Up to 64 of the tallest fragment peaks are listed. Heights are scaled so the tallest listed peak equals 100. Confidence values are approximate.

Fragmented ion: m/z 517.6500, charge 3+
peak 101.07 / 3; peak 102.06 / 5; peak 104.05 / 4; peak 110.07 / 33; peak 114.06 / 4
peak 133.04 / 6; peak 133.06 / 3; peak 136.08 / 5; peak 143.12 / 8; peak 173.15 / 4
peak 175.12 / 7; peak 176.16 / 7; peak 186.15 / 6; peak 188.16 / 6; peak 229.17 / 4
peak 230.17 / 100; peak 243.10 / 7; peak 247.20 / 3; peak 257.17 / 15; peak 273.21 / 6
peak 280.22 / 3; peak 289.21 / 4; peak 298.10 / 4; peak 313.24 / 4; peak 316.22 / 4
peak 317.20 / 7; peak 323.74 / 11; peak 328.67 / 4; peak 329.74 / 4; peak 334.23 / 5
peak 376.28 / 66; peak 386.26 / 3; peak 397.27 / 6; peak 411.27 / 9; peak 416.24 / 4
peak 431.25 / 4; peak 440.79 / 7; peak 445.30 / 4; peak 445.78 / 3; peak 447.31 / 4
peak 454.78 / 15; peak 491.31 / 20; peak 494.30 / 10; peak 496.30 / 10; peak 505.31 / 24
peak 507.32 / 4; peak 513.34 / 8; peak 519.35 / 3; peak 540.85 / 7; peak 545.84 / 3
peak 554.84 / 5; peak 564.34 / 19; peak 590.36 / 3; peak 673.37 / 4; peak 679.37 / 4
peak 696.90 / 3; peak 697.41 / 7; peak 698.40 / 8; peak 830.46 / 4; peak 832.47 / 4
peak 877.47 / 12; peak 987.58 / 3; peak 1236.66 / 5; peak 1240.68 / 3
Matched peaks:
376.28  y1
507.32  y2
564.34  y3
679.37  y4
877.47  y6
317.20  b1
386.26  b3 2+
987.58  b5
494.30  b5 2+
289.21  a1
104.05  Imm-M
230.17  cleaved tag
Leading candidate: [TMT6plex]-SK[TMT6plex]PTDGMK[TMT6plex] (confidence 0.90)
Formula: C59[13C]12H122N13[15N]3O19S | Calculated monoisotopic mass: 1549.9106 Da | Explained intensity: 40% | Bond coverage: 7 of 7 | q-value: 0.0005 | Precursor neutral mass: 1549.928 Da | Stretches of unproven order: none

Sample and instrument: Organism: Mus musculus. Conditions of this sample: material: skeletal muscle. The digest was prepared with trypsin. MS used: Q Exactive HF.